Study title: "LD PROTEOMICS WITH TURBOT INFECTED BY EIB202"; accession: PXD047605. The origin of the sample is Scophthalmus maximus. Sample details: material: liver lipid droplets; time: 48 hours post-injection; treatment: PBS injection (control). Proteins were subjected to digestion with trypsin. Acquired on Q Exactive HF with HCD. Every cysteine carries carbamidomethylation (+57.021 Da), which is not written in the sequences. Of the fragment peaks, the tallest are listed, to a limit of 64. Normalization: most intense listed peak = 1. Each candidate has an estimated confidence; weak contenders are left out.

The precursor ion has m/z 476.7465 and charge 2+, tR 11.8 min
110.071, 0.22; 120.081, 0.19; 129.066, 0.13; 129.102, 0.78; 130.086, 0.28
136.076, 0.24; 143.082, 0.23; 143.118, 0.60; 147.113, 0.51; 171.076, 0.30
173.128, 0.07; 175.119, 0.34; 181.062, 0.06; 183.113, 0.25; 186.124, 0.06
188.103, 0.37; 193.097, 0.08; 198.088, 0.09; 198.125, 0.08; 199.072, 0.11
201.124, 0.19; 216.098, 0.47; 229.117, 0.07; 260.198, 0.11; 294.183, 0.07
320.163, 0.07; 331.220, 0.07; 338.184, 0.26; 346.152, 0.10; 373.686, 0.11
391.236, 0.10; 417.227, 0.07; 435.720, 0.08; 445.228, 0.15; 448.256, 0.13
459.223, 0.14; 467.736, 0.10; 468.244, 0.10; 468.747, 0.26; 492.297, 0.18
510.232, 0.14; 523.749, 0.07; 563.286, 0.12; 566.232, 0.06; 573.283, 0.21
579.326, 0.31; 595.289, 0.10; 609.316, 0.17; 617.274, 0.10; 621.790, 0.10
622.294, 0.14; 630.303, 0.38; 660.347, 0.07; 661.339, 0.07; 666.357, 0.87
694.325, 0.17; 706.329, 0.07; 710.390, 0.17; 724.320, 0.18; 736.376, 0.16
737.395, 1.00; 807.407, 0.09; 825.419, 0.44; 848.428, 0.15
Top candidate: NTASSGFIR, probability 99%
Monoisotopic mass: 951.4774 Da
Precursor error: +1.1 ppm
Bond coverage: 5 of 8
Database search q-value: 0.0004
Measured neutral mass: 951.478 Da
What each peak is: 120.081 (F immonium) | 175.119 (y1) | 188.103 (a2) | 198.088 (b2-18) | 199.072 (b2-17) | 216.098 (b2) | 467.736 (prec-18(2+)) | 492.297 (y4) | 579.326 (y5) | 666.357 (y6) | 737.395 (y7)